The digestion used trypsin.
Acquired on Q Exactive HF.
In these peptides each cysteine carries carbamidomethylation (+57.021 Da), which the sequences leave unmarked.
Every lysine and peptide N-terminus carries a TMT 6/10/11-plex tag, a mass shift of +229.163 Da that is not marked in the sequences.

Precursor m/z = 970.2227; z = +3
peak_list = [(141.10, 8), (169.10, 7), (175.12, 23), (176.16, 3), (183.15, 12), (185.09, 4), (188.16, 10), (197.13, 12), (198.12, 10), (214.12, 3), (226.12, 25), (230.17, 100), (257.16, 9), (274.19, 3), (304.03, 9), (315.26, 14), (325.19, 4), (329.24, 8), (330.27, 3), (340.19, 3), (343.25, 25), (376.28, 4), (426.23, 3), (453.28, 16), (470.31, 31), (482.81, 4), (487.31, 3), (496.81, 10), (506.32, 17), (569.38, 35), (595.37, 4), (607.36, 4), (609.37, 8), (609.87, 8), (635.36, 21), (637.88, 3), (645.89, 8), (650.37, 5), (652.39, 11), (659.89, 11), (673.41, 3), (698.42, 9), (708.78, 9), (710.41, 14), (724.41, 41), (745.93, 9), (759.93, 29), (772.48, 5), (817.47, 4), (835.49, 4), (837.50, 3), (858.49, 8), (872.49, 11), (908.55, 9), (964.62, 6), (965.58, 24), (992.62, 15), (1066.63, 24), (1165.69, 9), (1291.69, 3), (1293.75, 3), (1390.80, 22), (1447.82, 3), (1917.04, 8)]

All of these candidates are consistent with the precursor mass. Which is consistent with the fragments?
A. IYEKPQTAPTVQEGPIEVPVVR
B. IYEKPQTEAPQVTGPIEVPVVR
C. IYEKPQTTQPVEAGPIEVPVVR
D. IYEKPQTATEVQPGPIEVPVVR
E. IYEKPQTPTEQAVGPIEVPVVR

The answer is B, IYEKPQTEAPQVTGPIEVPVVR. b and y ions that find a matching peak: 15 for A, 23 for B, 16 for C, 16 for D and 15 for E.

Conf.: 0.99
Assigned peaks: internal-AP-CO 141.10; internal-AP 169.10; y1 175.12; internal-VP 197.13; internal-PQ-CO 198.12; internal-PQ 226.12; tag ion 230.17; y2-NH3 257.16; y2 274.19; a1 315.26; internal-PQV 325.19; internal-PIE 340.19; b1 343.25; internal-PQVT 426.23; y4-NH3 453.28; y4 470.31; internal-EK 487.31; b4++ 496.81; b2 506.32; y5 569.38; a3 607.36; b6++ 609.37; b6++ iso1 609.87; b3 635.36; internal-YEK 650.37; b7++ 659.89; y6 698.42; b8++ 724.41; b9++ 759.93; b11++ 872.49; y8 908.55; a4 964.62; y9 965.58; b4 992.62; y10 1066.63; y11 1165.69; y12 1293.75; y13 1390.80; b8 1447.82; y18 1917.04